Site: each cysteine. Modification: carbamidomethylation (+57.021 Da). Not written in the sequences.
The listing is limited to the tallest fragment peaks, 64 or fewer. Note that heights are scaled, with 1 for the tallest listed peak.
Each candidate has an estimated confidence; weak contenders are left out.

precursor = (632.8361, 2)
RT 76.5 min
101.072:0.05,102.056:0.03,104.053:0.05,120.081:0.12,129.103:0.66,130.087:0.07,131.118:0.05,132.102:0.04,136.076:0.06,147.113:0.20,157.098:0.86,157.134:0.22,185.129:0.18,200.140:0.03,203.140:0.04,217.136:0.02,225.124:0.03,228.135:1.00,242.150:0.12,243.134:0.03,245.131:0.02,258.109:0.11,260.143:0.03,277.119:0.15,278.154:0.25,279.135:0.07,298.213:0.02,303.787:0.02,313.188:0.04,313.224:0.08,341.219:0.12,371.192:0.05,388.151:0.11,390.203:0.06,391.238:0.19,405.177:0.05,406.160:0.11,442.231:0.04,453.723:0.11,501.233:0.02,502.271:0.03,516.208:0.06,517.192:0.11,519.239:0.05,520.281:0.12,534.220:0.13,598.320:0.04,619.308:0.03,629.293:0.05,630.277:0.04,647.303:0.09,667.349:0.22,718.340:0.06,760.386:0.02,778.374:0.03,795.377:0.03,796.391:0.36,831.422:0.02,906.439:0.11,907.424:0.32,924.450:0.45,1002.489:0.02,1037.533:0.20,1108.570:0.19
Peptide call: (carb)-LAIQEFEIMK (0.90)
Formula: C57H93N13O17S
Intensity explained: 89%
Cleavages seen: 9 of 9
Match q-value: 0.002
Source protein: Death-associated protein kinase 3-like (LOC116288077, A0A6P8H5A6)
Position in protein: 65-74
Observed mass: 1263.658 Da
Ions assigned:
101.072 → Imm-Q
102.056 → Imm-E
104.053 → Imm-M
120.081 → Imm-F
129.103 → a1
130.087 → y1-NH3
147.113 → y1
157.098 → b1
157.134 → int AI-CO
185.129 → int AI
200.140 → a2
217.136 → int IM-CO
225.124 → int EI-H2O
228.135 → b2
242.150 → int IQ
243.134 → int EI
245.131 → int IM
258.109 → int QE
260.143 → y2-H2O
277.119 → int EF
278.154 → y2
313.188 → int AIQ
313.224 → a3
341.219 → b3
371.192 → int IQE
388.151 → int EFE-H2O
390.203 → int FEI
391.238 → y3
405.177 → int QEF
406.160 → int EFE
442.231 → int AIQE
453.723 → y7-H2O 2+
502.271 → y4-H2O
520.281 → y4
534.220 → int QEFE
598.320 → b5
667.349 → y5
778.374 → y6-H2O
796.391 → y6
906.439 → y7-H2O
907.424 → y7-NH3
924.450 → y7
1037.533 → y8
1108.570 → y9

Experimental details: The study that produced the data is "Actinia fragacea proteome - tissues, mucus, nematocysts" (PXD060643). Taxonomy: Actinia fragacea. Experimental condition: extract: SDT buffer protein extract, trypsin digest. Proteins were proteolysed with trypsin. Which instrument and fragmentation? Q Exactive HF and HCD.